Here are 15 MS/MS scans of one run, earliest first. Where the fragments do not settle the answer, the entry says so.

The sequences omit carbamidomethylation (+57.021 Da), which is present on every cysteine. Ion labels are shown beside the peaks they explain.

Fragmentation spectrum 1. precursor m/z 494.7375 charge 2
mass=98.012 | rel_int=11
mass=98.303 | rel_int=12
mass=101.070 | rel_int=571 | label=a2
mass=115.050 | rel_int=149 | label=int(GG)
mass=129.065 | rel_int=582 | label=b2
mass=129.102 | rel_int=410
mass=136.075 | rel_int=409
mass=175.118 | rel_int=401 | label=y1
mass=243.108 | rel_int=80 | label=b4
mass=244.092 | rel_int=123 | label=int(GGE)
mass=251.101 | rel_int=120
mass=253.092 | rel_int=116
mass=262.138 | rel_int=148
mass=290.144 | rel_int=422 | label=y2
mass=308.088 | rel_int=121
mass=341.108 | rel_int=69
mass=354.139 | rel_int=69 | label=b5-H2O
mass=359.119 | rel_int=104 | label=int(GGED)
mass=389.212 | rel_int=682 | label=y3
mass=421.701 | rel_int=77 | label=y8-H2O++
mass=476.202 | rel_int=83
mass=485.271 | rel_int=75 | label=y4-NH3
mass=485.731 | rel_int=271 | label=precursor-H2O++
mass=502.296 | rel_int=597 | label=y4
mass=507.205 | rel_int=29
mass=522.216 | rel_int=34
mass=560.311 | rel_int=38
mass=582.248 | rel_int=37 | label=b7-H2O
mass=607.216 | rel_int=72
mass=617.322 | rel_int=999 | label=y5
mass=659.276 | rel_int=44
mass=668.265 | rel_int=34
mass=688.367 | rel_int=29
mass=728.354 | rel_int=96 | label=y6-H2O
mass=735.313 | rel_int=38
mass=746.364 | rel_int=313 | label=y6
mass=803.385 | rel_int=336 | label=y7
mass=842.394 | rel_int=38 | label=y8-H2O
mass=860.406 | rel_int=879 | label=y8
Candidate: GAGGEDLVDR (0.99)

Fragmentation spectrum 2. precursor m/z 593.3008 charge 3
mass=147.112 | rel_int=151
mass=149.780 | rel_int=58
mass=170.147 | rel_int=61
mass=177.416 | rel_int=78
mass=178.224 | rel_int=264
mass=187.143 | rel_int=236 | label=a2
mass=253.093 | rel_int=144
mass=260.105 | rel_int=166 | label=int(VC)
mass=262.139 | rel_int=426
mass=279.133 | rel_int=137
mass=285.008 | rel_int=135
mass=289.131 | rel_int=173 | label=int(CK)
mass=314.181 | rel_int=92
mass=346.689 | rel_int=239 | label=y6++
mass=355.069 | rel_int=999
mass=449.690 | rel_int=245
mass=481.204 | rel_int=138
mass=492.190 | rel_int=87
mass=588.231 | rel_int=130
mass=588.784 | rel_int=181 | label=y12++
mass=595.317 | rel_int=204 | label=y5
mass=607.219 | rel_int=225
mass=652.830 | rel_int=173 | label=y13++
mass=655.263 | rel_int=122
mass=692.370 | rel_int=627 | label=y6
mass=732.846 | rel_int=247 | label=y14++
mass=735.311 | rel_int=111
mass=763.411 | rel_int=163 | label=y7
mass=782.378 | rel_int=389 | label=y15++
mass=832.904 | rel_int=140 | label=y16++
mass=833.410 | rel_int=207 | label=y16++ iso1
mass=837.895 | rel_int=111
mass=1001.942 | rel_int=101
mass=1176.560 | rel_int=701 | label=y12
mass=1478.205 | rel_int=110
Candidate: LTVCKPGSGDAPSVAYR (0.99)

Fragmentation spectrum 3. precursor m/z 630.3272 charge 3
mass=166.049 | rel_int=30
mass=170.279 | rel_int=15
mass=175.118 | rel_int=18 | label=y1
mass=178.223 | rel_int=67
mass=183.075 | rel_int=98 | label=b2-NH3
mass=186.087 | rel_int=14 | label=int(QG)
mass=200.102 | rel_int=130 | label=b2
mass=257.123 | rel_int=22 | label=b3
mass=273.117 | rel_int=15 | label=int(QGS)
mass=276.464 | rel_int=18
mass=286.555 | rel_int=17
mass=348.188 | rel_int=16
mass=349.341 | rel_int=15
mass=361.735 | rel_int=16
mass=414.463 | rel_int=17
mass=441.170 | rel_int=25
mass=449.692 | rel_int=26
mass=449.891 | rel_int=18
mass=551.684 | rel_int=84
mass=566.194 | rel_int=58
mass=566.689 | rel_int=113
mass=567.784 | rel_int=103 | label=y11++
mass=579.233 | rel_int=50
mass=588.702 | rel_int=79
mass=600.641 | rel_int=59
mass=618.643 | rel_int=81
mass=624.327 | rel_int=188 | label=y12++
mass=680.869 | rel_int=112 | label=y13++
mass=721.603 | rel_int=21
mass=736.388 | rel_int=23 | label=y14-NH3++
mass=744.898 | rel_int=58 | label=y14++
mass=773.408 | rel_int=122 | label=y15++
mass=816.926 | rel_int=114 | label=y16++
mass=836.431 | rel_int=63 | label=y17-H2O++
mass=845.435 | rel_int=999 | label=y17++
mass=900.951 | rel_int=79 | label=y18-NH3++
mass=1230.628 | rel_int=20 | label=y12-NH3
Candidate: AQGSGQIIAMSSAAGERVR (0.90)

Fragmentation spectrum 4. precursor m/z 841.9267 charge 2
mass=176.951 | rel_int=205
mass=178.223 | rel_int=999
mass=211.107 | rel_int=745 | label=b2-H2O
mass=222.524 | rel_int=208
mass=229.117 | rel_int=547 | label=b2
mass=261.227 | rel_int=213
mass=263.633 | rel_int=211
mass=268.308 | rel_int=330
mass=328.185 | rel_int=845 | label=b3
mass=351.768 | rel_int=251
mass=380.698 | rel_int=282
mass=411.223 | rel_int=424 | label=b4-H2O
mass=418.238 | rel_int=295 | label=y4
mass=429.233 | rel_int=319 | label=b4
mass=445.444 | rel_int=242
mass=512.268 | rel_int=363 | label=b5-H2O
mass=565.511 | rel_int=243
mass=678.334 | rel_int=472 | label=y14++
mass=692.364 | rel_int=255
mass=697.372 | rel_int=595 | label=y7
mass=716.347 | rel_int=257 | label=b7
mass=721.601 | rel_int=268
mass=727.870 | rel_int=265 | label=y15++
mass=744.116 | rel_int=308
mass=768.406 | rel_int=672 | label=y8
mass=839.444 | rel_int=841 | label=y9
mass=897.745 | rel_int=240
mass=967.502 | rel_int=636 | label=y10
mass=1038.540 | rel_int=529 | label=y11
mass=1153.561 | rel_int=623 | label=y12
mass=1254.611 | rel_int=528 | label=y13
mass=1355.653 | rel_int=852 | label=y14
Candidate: [Acetyl]-SVVTTDAQAAHAAGVSR (0.99)

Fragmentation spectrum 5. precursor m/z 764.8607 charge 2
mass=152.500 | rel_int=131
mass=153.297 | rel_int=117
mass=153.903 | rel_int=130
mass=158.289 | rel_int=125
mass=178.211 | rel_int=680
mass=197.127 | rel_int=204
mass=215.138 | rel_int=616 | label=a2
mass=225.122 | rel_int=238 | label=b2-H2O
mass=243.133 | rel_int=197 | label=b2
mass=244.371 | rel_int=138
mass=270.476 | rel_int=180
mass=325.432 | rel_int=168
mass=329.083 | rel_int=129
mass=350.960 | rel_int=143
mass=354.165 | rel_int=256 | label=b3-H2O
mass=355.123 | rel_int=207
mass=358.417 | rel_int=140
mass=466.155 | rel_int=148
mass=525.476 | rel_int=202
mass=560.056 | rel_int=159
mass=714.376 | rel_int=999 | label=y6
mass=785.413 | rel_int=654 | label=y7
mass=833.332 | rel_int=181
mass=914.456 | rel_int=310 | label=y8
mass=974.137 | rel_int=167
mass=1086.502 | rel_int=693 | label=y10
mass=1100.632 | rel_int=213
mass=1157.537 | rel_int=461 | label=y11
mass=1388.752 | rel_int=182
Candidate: EIEAGDEAPDVEVR (0.90)

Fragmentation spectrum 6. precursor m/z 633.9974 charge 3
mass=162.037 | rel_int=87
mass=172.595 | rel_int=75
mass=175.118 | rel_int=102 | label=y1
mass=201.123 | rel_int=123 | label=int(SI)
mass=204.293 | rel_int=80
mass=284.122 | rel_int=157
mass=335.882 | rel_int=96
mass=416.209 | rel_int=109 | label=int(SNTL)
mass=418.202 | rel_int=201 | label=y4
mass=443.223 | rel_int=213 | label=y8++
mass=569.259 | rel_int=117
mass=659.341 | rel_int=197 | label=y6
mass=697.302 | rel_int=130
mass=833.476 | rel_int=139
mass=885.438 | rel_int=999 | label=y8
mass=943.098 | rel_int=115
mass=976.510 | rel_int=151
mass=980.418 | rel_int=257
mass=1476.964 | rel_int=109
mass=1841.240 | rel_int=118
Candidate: GVSIAATSNTLPEQLGEGR (0.60) or other (0.40)

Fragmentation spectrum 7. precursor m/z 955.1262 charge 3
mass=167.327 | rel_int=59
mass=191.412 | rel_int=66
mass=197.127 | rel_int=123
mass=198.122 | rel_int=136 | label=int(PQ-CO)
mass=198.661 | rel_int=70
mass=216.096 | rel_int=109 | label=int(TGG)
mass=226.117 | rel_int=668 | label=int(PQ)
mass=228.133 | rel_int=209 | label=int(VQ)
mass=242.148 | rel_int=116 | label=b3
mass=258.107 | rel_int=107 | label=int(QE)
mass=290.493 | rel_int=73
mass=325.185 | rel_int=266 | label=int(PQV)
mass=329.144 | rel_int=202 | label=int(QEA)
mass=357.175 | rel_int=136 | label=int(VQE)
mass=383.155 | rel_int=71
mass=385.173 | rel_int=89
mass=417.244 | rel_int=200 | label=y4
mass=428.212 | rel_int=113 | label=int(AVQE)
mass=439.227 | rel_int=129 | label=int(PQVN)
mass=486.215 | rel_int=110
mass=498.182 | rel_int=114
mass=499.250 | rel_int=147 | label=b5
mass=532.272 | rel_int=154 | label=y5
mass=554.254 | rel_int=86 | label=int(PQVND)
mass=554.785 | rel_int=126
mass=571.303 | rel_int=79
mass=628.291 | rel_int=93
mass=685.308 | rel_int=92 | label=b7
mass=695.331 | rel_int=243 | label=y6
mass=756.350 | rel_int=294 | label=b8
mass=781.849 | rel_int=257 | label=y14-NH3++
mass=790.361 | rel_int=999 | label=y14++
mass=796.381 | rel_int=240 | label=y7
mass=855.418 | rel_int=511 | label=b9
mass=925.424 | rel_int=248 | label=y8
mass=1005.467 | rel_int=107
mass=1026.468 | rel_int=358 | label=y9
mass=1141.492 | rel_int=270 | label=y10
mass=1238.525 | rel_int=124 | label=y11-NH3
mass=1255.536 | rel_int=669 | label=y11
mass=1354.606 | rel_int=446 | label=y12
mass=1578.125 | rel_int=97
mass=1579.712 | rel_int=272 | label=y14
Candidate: AAVQEADAVLTGGTPQVNDTETYDNGVK (0.99)

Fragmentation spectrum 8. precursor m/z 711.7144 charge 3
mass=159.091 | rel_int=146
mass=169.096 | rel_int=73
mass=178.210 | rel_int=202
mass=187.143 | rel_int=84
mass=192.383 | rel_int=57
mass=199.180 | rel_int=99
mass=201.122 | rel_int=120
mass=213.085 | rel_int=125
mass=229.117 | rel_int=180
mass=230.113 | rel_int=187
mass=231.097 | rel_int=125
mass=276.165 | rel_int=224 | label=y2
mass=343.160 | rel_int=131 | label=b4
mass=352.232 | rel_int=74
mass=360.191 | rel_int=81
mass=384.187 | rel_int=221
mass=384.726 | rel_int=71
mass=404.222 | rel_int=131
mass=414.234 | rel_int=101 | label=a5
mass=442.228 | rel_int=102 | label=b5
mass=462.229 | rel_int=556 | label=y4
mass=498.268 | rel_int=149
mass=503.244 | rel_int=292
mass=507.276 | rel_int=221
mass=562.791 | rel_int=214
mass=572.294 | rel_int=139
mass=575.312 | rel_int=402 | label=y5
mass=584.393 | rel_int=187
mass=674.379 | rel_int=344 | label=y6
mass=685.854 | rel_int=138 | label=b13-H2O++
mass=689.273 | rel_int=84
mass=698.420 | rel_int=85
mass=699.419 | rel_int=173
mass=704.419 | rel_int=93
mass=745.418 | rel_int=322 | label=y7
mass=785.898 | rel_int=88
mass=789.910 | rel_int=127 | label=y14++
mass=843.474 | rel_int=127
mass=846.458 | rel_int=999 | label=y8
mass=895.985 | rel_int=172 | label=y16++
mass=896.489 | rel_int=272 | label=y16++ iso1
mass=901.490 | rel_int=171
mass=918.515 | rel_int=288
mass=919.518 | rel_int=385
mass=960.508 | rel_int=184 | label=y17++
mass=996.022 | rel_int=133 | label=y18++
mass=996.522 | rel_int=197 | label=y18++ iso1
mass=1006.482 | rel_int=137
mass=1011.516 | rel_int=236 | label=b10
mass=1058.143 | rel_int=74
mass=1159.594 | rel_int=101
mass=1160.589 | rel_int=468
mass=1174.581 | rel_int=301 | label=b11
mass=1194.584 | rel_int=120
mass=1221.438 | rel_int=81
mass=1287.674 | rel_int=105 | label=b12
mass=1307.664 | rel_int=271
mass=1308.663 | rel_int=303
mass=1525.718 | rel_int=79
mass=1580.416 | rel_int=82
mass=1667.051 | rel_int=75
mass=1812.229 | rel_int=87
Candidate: AAAEVIDRGQYITAVLGETR (0.99)

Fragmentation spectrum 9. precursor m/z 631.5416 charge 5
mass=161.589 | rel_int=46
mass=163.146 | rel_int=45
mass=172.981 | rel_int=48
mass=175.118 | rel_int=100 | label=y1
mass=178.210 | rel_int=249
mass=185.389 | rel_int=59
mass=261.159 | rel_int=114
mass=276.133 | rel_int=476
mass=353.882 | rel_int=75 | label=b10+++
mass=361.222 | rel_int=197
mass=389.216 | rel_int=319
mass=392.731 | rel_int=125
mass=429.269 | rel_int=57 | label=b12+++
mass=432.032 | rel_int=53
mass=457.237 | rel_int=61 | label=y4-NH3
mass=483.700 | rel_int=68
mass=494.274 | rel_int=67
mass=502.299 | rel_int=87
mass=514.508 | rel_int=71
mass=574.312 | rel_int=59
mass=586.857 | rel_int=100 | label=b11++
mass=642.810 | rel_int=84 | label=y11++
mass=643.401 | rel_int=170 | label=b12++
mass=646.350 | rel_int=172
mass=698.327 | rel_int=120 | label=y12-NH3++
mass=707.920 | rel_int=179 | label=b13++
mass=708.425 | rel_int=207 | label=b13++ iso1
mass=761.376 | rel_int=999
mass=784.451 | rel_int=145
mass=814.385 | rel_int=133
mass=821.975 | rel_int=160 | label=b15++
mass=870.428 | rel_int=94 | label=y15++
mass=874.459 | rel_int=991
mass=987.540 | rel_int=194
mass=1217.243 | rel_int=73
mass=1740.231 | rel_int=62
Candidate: IADRLPKPAPLLELDVQNEEHLSTLADR (0.90)

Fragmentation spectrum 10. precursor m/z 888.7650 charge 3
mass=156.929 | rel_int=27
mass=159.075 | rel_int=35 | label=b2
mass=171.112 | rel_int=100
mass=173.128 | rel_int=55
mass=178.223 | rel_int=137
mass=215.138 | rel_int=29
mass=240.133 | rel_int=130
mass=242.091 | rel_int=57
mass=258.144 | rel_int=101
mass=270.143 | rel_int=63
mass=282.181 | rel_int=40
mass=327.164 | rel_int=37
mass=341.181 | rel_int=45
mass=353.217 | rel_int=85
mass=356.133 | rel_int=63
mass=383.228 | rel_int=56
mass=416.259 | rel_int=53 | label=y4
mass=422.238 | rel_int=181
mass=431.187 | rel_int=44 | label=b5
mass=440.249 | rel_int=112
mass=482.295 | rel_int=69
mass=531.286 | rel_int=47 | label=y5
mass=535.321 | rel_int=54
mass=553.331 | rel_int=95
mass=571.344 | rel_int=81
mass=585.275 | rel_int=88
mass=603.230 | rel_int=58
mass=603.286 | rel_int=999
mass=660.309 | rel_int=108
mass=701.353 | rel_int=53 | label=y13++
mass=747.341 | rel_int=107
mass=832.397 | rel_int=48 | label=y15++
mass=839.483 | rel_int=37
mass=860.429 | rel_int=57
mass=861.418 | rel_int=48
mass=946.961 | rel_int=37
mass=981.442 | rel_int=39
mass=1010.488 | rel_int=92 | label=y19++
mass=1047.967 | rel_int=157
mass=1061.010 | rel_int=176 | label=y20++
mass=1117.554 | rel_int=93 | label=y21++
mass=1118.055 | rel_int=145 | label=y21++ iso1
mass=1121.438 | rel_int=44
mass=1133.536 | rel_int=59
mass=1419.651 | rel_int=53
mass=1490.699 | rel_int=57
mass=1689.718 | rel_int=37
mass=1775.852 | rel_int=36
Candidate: ASNSAITGAIDFDGRDINSLDDGALR (0.90)

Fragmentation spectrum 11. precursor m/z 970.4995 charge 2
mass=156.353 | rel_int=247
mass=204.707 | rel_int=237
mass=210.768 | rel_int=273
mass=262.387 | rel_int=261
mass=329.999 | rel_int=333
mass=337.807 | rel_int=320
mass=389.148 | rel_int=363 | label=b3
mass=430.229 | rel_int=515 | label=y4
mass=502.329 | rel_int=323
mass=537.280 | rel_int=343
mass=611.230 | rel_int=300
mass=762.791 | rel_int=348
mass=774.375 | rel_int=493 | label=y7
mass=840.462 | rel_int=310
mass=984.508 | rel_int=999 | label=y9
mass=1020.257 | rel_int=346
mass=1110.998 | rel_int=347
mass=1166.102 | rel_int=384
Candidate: CLDAALALQPIWSAPADK (0.60) or other (0.40)

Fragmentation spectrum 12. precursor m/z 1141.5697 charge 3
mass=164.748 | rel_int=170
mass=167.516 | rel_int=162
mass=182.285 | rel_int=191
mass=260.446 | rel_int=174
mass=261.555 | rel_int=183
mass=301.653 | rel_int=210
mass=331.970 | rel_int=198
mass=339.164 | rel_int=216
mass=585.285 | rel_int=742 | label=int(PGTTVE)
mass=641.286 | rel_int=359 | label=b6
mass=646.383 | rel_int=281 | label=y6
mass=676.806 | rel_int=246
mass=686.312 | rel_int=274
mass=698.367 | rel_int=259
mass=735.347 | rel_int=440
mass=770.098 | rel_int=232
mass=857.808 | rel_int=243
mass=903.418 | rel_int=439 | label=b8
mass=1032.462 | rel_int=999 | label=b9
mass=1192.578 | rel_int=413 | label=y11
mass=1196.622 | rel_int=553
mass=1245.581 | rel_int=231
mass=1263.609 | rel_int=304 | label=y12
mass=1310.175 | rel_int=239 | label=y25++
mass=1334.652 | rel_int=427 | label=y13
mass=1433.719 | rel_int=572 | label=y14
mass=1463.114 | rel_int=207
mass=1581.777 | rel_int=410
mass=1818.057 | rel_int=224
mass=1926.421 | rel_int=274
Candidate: APQQTDYVEPGTTVELLFVAANDSTEGSNKLK (0.90)

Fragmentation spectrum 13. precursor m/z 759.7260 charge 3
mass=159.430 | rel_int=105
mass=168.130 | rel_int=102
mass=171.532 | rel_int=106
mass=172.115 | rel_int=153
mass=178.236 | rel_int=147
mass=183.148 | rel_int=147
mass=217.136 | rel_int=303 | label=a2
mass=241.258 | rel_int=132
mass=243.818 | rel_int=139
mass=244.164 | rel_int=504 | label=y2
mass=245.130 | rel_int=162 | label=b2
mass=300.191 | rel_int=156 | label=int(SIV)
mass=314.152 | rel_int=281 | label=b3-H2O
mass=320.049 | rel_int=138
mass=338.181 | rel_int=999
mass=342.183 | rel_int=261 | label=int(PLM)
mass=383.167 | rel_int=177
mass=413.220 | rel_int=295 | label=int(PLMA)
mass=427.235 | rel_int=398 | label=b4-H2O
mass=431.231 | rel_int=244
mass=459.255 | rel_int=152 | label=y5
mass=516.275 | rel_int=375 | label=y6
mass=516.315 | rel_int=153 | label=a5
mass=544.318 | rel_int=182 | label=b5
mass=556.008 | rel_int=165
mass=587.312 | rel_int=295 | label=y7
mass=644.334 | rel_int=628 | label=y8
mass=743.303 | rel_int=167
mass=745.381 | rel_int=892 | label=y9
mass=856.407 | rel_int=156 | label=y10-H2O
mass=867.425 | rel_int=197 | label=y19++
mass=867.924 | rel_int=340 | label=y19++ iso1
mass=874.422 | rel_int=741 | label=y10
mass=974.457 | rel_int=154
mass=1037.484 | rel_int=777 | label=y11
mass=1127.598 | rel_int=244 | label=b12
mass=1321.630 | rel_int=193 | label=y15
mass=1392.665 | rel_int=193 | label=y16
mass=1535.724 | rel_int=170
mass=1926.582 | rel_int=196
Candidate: MLSIVPLMAGGGLYETGAGGSAPK (0.98)

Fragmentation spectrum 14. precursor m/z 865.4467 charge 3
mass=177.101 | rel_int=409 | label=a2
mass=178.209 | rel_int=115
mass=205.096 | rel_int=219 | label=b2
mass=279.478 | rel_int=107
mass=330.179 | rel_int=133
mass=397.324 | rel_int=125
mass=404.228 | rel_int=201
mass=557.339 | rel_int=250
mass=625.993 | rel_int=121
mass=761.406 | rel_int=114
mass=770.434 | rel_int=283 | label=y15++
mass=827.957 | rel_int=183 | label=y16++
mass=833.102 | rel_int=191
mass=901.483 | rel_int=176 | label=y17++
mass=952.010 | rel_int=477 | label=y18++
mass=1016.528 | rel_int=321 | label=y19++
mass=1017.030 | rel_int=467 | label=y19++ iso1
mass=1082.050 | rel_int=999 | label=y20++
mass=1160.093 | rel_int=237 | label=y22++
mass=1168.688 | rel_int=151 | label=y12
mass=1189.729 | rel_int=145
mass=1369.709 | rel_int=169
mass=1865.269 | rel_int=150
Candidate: GFAGVMETFDNTRPIVAAMAVGIAR (0.90)

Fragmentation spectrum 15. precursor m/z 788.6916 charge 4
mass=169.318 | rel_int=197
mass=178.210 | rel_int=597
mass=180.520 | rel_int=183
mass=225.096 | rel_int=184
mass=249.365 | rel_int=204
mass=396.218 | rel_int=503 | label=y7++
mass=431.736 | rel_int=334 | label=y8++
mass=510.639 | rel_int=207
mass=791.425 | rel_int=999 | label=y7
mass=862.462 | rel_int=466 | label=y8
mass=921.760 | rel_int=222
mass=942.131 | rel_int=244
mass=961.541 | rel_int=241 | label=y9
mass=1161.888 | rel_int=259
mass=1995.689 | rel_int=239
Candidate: AGMIGLAEALAPVLADKGITINAVAPGFIETK (0.60) or other (0.40)

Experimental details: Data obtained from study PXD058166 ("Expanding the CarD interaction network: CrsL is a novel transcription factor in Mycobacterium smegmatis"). Taxonomy: Mycolicibacterium smegmatis. Experimental condition: material: cells; genotype: CarD-FLAG; treatment: anhydrotetracycline induction; dose: 1 ng/mL anhydrotetracycline; time: stationary phase (24 h); medium: Middlebrook 7H9 with 0.2% glycerol and 0.05% Tween 80; extract: anti-FLAG immunoprecipitation eluate. Digestion protease: trypsin. The instrument in this experiment was Orbitrap Fusion Lumos; ions were fragmented by HCD.